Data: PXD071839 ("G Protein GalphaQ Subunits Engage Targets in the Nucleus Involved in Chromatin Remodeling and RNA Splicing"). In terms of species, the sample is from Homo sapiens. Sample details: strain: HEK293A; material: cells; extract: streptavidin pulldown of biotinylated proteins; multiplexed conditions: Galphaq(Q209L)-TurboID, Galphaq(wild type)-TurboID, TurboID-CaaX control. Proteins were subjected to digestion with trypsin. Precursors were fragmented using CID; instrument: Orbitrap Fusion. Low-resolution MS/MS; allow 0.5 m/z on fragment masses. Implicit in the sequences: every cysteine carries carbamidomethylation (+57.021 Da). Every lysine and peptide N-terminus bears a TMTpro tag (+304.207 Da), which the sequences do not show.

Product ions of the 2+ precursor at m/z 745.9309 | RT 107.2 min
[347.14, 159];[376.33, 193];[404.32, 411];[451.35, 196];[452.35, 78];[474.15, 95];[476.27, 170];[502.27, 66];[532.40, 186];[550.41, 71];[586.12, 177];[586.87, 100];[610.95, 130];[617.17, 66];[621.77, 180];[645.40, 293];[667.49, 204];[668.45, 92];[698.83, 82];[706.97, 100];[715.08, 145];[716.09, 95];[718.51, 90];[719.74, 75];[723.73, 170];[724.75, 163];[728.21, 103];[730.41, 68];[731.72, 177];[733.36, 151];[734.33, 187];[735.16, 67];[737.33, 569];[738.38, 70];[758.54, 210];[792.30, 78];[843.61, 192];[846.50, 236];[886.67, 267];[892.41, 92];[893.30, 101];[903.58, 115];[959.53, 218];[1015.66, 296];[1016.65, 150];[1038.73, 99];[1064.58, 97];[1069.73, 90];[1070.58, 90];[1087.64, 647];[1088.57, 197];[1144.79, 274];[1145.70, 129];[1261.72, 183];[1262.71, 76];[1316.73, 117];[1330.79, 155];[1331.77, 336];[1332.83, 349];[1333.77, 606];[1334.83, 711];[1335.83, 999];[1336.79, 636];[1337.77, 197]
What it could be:
1. VQLLQEETAR - 99%
Mods: only the fixed ones
Formula: C58[13C]7H112N16[15N]2O21
Calculated monoisotopic mass: 1489.8425 Da
Error: +3.2 ppm
Bond coverage: 8 of 9
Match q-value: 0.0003
Neutral mass: 1489.847 Da
Order not fixed by the main ion series: T8-A9
Peak labels:
m/z 347.14: y3
m/z 476.27: y4
m/z 733.36: y6
m/z 846.50: y7
m/z 959.53: y8
m/z 1087.64: y9
m/z 404.32: b1
m/z 532.40: b2
m/z 645.40: b3
m/z 758.54: b4
m/z 886.67: b5
m/z 1015.66: b6
m/z 1144.79: b7
m/z 1316.73: b9
m/z 376.33: a1
m/z 737.33: p-H2O(2+)
m/z 1016.65: b6 isotope
m/z 1088.57: y9 isotope
m/z 1145.70: b7 isotope